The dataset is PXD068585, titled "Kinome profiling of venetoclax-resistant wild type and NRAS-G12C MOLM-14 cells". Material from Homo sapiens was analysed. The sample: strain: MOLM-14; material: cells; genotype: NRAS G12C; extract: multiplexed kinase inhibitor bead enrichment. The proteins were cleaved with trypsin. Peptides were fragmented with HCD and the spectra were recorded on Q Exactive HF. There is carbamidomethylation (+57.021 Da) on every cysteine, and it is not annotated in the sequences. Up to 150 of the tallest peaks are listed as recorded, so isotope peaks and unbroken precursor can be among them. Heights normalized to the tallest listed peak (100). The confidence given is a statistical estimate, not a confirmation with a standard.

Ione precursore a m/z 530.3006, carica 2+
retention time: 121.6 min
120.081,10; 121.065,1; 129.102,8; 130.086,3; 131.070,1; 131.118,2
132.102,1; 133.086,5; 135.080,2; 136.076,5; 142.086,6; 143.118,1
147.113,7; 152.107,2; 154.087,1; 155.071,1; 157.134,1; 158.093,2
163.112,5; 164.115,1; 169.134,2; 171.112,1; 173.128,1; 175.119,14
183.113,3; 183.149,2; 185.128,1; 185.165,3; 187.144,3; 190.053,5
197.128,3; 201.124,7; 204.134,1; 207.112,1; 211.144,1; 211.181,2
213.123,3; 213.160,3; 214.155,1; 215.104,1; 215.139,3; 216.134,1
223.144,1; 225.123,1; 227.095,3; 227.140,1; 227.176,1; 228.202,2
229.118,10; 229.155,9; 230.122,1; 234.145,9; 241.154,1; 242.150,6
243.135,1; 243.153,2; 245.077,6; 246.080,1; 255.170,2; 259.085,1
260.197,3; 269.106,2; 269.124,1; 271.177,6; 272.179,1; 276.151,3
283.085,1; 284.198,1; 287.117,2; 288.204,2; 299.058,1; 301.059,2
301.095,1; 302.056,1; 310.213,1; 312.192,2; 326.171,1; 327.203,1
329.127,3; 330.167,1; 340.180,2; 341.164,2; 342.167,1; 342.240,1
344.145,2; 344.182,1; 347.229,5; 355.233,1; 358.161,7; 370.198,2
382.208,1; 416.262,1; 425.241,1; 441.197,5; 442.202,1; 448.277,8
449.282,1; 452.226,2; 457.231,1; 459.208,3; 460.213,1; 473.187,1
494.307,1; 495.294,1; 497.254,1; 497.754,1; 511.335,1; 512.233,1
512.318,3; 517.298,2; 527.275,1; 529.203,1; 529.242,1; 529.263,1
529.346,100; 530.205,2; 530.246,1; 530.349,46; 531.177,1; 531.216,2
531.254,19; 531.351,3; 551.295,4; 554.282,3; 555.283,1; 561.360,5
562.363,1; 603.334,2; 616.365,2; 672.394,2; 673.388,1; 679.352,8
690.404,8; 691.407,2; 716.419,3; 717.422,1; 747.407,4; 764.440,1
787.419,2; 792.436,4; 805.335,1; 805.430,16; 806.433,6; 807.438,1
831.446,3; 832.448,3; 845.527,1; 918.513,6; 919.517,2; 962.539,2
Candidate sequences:
  (ac)-VLDELTLSK (90%)
Modifications: acetylation on the N-terminus; Formula: C47H82N10O17; Monoisotopic mass: 1058.5859 Da; Mass error: +0.7 ppm; Bonds covered: 8 of 8; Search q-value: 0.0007
Peak labels: y(1)-H2O 129.102 | y(1)-NH3 130.086 | b(1) 142.086 | y(1) 147.113 | y(2)-H2O 216.134 | a(2) 227.176 | y(2) 234.145 | b(2) 255.170 | internal ELT-H2O 326.171 | internal ELT 344.182 | y(3) 347.229 | internal LDE 358.161 | b(3) 370.198 | y(4) 448.277 | y(4) isotope 449.282 | internal DELT 459.208 | internal DELT isotope 460.213 | y(5) 561.360 | y(5) isotope 562.363 | y(6)-H2O 672.394 | y(6) 690.404 | y(6) isotope 691.407 | y(7)-H2O 787.419 | y(7) 805.430 | y(7) isotope 806.433 | y(7) 2nd isotope 807.438 | y(8) 918.513 | y(8) isotope 919.517